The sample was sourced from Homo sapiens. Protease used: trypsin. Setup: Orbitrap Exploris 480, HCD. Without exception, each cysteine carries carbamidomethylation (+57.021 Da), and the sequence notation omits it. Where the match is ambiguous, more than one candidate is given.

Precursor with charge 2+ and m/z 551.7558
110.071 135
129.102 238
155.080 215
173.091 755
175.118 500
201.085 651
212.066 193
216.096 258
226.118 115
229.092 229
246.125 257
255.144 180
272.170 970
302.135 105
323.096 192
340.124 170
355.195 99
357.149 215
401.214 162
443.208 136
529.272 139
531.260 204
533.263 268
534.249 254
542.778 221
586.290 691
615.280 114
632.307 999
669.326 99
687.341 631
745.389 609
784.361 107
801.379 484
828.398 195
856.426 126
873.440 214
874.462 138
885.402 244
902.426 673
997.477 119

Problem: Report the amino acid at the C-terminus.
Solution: It is arginine (R).

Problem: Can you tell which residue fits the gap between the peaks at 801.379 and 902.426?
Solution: Delta = 101.047; match: threonine (T) (residue mass 101.048).

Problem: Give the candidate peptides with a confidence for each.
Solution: AETNTGQEPR, confident, 99%

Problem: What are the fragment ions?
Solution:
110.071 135 unknown
129.102 238 unknown
155.080 215 unknown
173.091 755 a2
175.118 500 y1
201.085 651 b2
212.066 193 unknown
216.096 258 TN internal
226.118 115 unknown
229.092 229 unknown
246.125 257 unknown
255.144 180 y2-NH3
272.170 970 y2
302.135 105 b3
323.096 192 unknown
340.124 170 unknown
355.195 99 unknown
357.149 215 unknown
401.214 162 y3
443.208 136 y8-NH3++
529.272 139 y4
531.260 204 unknown
533.263 268 unknown
534.249 254 unknown
542.778 221 unknown
586.290 691 y5
615.280 114 unknown
632.307 999 unknown
669.326 99 y6-H2O
687.341 631 y6
745.389 609 unknown
784.361 107 y7-NH3
801.379 484 y7
828.398 195 unknown
856.426 126 unknown
873.440 214 unknown
874.462 138 unknown
885.402 244 y8-NH3
902.426 673 y8
997.477 119 unknown

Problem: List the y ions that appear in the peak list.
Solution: y1, y2, y3, y4, y5, y6, y7 and y8.